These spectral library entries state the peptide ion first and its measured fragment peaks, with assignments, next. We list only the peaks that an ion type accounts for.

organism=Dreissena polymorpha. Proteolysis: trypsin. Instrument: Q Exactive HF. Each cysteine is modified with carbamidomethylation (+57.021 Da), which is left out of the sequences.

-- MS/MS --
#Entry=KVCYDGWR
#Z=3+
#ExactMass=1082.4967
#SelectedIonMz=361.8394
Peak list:
533.245 | 9 (y(4)); 515.234 | 22 (y(4)-H2O); 418.220 | 36 (y(3)); 388.207 | 17 (b(3));
370.196 | 4 (b(3)-H2O); 360.206 | 10 (a(3)); 175.119 | 36 (y(1)); 159.091 | 28 (imm W);
158.092 | 4 (y(1)-NH3); 136.076 | 100 (imm Y); 133.043 | 8 (imm C(cam)); 88.040 | 17 (imm D);
84.081 | 44 (imm K-NH3)
Assignment confidence: 0.98

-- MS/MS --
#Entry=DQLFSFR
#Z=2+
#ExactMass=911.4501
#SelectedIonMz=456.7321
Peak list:
669.371 | 58 (y(5)); 556.287 | 69 (y(4)); 409.218 | 40 (y(3)); 392.192 | 4 (y(3)-NH3);
357.177 | 4 (b(3)); 322.188 | 12 (y(2)); 244.093 | 61 (b(2)); 235.108 | 7 (internal FS);
227.066 | 22 (b(2)-NH3); 226.082 | 13 (b(2)-H2O); 216.098 | 4 (a(2)); 207.114 | 5 (internal FS-CO);
175.119 | 28 (y(1)); 158.093 | 6 (y(1)-NH3); 120.081 | 86 (imm F); 88.040 | 28 (a(1));
86.097 | 100 (imm L/I); 84.045 | 4 (imm Q-NH3)
Assignment confidence: 0.99